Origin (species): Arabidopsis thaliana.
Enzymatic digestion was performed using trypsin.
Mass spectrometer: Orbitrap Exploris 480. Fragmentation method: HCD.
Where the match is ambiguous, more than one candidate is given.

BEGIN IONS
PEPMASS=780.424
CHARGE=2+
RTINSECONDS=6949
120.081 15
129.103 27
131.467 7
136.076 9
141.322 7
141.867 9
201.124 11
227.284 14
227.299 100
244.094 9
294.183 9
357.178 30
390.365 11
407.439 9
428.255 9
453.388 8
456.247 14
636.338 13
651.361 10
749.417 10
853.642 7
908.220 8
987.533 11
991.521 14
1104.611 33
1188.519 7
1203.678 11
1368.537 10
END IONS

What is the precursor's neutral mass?
1558.833 Da, where the mass equals 2 times (m/z − 1.00728).

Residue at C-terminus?
Lysine (K).

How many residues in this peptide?
The peptide has 13 residues.

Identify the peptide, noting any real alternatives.
#1 IDQVINQLLNDFK | 99%

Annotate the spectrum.
imm(F) 120.081; y1-H2O 129.103; a2 201.124; y2 294.183; b3 357.178; a4 428.255; b4 456.247; y5 636.338; y6 749.417; y8 991.521; y9 1104.611; y10 1203.678

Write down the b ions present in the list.
b3 and b4.